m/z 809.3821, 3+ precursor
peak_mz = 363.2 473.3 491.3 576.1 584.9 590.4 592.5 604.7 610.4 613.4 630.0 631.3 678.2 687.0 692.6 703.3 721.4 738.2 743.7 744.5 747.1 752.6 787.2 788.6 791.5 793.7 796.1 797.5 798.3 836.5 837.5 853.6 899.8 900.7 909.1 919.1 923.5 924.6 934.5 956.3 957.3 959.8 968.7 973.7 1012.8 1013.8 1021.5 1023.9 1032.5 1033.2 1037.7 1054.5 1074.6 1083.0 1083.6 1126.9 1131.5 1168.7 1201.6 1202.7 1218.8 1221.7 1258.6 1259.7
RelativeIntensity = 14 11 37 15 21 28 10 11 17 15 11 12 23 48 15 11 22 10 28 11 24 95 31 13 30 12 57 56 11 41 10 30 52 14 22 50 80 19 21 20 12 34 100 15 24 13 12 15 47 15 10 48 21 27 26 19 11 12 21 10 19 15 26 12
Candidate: ARGPNNPGGISFGFMSDMVQTSR 99%
PTMs: none
Molecular formula: C102H160N32O33S2
Calculated monoisotopic mass: 2425.1267 Da
Backbone bonds with an ion: 14 of 22
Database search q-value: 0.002
Neutral mass: 2425.124 Da
Residues the ladder does not order: A1-N6, P7-I10
What each peak is: 363.2 (y3); 473.3 (y4-H2O); 491.3 (y4); 584.9 (b12++); 590.4 (y5); 610.4 (b6); 613.4 (b13++); 630.0 (y11++); 687.0 (b14++); 703.3 (y12++ or y6-H2O); 721.4 (y6); 747.1 (y13++); 752.6 (b15++); 796.1 (b16++); 836.5 (y7); 837.5 (y7 isotope); 853.6 (b17++); 909.1 (y17++); 919.1 (b18++); 923.5 (y8); 924.6 (y8 isotope); 934.5 (b10); 968.7 (b19++); 1021.5 (b11); 1032.5 (b20++); 1054.5 (y9); 1083.0 (b21++); 1126.9 (b22++); 1168.7 (b12); 1201.6 (y10); 1202.7 (y10 isotope); 1258.6 (y11); 1259.7 (y11 isotope)

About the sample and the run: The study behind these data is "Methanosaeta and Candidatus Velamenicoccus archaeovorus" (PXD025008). Sample details: run type: fraction series; organism: Methanosaeta and Candidatus Velamenicoccus archaeovorus (enrichment culture); material: cells; medium: methanogenic medium with limonene as carbon source; fraction: gel slice 10. The digesting enzyme was trypsin. Acquired on LTQ Orbitrap Velos with CID. Fragment masses are of low resolution, good to about 0.5 m/z.